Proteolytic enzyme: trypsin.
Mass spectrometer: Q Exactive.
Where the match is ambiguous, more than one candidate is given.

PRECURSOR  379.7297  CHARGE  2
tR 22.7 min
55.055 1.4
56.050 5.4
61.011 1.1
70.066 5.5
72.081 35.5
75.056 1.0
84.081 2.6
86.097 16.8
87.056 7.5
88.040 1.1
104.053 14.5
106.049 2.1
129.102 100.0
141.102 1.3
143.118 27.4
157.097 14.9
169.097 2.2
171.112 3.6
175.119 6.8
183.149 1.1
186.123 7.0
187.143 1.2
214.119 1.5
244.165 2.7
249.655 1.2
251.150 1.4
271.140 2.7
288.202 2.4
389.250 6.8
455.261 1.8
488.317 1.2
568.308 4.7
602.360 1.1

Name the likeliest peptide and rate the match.
GVNVTIR
Certainty: 0.98

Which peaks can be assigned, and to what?
72.081: V immonium
86.097: L/I immonium
87.056: N immonium
129.102: a2
157.097: b2
175.119: y1
186.123: internal VN-CO
214.119: internal VN
271.140: b3
288.202: y2
389.250: y3
488.317: y4
602.360: y5

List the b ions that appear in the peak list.
b2 and b3.

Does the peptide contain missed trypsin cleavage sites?
None.

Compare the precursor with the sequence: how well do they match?
The calculated m/z equals 379.7296; accordingly, the error equals +0.3 ppm.